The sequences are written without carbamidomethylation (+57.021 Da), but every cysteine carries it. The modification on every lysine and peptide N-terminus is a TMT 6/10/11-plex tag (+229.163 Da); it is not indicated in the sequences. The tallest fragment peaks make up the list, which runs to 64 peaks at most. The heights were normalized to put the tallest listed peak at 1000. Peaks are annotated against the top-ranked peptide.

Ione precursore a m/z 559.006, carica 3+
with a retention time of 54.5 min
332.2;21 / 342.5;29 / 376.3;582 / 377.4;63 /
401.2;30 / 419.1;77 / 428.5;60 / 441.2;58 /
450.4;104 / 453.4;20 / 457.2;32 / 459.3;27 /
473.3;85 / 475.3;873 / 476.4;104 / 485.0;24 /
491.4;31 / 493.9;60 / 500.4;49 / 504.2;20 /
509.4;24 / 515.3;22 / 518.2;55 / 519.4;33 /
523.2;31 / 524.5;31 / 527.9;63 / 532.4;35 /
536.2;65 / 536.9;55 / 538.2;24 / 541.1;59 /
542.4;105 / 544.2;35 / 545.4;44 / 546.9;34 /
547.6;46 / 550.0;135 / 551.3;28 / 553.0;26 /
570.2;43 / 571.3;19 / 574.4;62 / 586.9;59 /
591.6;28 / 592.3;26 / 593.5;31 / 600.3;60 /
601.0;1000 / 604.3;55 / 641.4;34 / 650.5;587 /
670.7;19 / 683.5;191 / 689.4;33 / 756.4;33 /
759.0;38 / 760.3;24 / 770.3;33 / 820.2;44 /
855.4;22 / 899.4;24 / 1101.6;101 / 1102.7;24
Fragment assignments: 376.3 y1; 475.3 y2; 574.4 y3; 689.4 y4; 457.2 b2; 683.5 b4; 450.4 b6(2+); 1101.6 b8; 551.3 b8(2+); 601.0 b9(2+); 650.5 b10(2+); 542.4 b8-H2O(2+) or a3; 377.4 y1 iso1; 476.4 y2 iso1; 1102.7 b8 iso1
Matches: {"NILLSESDVVK": "99%"}
Elemental formula: C69[13C]8H133N15[15N]2O23
Theoretical neutral mass: 1673.9969 Da
Explained intensity: 66%
Bond coverage: 7 of 10
Organism: Homo sapiens

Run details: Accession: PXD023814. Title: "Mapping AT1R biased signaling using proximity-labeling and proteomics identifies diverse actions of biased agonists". The analysed material came from Homo sapiens. The sample: material: cells (streptavidin-enriched proximity-labeled proteins); genotype: doxycycline-inducible AT1R-APEX overexpression; extract: biotin-streptavidin enrichment; method: TMT multiplexed labeling, Orbitrap. The enzyme used for digestion was trypsin. Peptide fragmentation: CID. Fragments were measured at unit resolution, so match them within 0.5 m/z.